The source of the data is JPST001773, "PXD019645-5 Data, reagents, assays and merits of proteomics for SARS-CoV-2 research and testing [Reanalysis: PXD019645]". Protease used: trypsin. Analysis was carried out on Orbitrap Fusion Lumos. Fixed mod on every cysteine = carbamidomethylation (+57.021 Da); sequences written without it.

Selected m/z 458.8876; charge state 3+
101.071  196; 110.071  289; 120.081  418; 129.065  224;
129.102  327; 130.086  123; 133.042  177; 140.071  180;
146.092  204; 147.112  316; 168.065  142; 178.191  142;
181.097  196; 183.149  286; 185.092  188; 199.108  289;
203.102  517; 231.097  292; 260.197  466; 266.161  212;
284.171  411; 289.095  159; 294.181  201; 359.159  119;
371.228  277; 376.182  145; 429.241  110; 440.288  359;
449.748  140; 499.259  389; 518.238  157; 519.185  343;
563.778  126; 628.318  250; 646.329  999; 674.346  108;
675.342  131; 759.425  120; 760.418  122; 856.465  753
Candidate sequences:
  TEQCPLFSQHK [near certain, 99%]
Modifications: only the fixed ones | Monoisotopic mass: 1373.6398 Da | Matched intensity: 62% | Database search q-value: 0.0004 | Order not fixed by the main ion series: T1-E2, P5-L6, S8-Q9
Matched peaks: 101.071 [imm. Q] | 110.071 [imm. H] | 120.081 [imm. F] | 129.102 [y1-H2O] | 130.086 [y1-NH3] | 133.042 [imm. C(cam)] | 147.112 [y1] | 203.102 [a2] | 231.097 [b2] | 266.161 [y2-H2O] | 284.171 [y2] | 289.095 [int. QC] | 359.159 [b3] | 499.259 [y4] | 518.238 [int. CPLF] | 519.185 [b4] | 563.778 [y9-H2O++] | 628.318 [y5-H2O] | 646.329 [y5] | 856.465 [y7]